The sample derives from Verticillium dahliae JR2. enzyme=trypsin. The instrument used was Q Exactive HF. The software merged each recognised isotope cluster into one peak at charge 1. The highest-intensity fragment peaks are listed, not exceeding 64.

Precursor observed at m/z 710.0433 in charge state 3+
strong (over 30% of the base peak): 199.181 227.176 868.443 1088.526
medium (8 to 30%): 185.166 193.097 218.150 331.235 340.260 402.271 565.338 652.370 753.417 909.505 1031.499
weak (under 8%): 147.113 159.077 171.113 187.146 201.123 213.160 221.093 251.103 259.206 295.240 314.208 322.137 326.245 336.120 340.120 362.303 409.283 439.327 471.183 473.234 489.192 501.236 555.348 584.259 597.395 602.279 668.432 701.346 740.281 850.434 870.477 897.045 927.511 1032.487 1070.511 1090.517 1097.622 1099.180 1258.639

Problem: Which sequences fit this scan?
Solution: IILVTGAN[+0.9840]SGIGYDTSYALAK
How sure: 95%

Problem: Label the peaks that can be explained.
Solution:
y_1 147.11
internal-TG 159.08
internal-GI 171.11
internal-LV-28 185.17
internal-GY-28 193.10
a_2 199.18
y_2-17 201.12
internal-LV 213.16
y_2 218.15
internal-GY 221.09
b_2 227.18
internal-SY 251.10
y_3-17 314.21
internal-SYA 322.14
internal-ILV 326.25
y_3 331.24
internal-GYD 336.12
b_3 340.26
y_4 402.27
b_4 439.33
y_5 565.34
b_6 597.40
y_6 652.37
b_7 668.43
y_7 753.42
y_8-18 850.43
y_8 868.44
b_10-18 909.51
b_10 927.51
y_9 1031.50
y_10-18 1070.51
y_10 1088.53
b_12 1097.62
y_12 1258.64

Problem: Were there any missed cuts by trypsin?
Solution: No missed sites.

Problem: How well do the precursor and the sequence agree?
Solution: The mass error is -0.9 ppm, as the calculated m/z is 710.0439.

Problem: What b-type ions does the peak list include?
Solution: b2, b3, b4, b6, b7, b10 and b12.

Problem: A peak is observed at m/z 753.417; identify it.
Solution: Peak m/z 753.417 -> y_7: the last 7 residues (TSYALAK), charge 1+.